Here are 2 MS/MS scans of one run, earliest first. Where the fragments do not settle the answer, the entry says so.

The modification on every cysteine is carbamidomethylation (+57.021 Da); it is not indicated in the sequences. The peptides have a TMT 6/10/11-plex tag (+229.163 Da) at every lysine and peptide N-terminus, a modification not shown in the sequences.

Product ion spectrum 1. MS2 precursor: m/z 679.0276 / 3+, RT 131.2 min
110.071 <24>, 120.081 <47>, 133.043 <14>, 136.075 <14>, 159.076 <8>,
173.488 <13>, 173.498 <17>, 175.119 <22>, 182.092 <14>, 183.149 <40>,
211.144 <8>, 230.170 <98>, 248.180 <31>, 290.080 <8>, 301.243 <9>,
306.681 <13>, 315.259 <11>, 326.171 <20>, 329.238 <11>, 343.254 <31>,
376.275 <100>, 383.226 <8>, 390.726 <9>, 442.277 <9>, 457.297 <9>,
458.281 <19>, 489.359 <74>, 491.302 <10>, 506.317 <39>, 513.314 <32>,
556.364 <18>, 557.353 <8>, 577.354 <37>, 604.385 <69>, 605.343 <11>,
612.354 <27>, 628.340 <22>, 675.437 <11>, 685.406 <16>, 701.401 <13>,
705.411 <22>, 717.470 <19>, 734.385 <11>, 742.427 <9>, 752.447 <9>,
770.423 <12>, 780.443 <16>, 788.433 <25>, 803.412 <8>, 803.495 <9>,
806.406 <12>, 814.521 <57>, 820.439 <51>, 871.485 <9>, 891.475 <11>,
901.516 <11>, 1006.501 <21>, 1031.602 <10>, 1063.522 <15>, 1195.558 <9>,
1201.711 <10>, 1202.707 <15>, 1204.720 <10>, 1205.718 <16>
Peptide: no confident match
Measured neutral mass: 2034.061 Da
Seems to contain ions of: LYAQDADGCPIDIK/3 at m/z 679.70, with 376.28 y1, 489.36 y2, 506.32 b2, 577.35 b3, 604.39 y3, 705.41 b4, 717.47 y4, 814.52 y5, 820.44 b5, 891.48 b6, 1006.50 b7, 1063.52 b8

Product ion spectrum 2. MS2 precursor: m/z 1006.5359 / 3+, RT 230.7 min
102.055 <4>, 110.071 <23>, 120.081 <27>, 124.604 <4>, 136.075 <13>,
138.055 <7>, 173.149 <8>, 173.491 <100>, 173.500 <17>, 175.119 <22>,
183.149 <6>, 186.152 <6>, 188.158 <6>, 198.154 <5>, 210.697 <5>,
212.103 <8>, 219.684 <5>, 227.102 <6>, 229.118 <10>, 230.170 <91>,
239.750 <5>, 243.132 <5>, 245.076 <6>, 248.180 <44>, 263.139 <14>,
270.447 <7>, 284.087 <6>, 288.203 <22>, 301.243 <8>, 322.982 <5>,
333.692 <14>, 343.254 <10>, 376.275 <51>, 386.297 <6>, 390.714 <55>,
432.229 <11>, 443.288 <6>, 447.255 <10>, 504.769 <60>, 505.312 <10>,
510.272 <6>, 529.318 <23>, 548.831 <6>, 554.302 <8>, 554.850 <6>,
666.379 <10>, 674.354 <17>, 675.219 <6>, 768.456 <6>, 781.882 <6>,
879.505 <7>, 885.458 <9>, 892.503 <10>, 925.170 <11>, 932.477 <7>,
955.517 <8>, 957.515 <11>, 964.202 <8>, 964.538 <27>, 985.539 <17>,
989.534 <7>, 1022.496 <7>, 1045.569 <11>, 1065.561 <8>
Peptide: none found
Measured neutral mass: 3016.586 Da

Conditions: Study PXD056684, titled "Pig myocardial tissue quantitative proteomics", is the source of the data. The origin of the sample is Sus scrofa domesticus. Digestion: trypsin. Fragmentation was carried out by HCD, with Orbitrap Fusion as the instrument.